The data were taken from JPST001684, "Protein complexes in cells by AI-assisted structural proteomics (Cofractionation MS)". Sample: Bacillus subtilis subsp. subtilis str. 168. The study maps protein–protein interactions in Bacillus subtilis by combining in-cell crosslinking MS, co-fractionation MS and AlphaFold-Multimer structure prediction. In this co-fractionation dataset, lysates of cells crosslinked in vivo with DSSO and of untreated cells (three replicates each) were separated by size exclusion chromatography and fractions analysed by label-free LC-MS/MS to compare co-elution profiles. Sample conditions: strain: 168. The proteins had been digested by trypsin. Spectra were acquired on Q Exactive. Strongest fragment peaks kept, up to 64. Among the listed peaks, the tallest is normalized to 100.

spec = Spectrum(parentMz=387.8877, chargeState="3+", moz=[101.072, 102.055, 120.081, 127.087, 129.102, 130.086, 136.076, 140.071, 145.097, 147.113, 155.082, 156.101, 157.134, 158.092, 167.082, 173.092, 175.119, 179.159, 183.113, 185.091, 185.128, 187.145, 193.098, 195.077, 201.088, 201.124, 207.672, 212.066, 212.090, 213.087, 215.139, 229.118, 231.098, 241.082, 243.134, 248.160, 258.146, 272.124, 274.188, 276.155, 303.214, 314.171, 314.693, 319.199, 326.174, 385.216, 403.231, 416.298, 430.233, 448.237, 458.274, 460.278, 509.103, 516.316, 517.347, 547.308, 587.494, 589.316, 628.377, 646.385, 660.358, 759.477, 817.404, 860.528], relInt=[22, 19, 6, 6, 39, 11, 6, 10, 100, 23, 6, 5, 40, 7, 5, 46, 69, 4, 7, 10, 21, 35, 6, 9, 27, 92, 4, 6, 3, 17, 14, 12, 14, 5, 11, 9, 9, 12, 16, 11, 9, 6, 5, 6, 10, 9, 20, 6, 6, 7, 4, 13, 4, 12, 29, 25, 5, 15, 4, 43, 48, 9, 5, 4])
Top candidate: TAETIETIKR, probability 99%
Modifications: none; Formula: C49H88N14O18; Calculated mass: 1160.6401 Da; Precursor mass error: +1.0 ppm; Bond coverage: 8 of 9; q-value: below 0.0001; From protein: Probable ATP-dependent helicase YpvA (ypvA, P50831); Taxon: Bacillus subtilis; Observed mass: 1160.641 Da
Assigned peaks:
102.06 → imm(E)
145.10 → a_2
155.08 → b_2-H2O
158.09 → y_1-NH3
173.09 → b_2
175.12 → y_1
303.21 → y_2
314.69 → y_5-H2O(2+)
416.30 → y_3
517.35 → y_4
628.38 → y_5-H2O
646.39 → y_5
759.48 → y_6
860.53 → y_7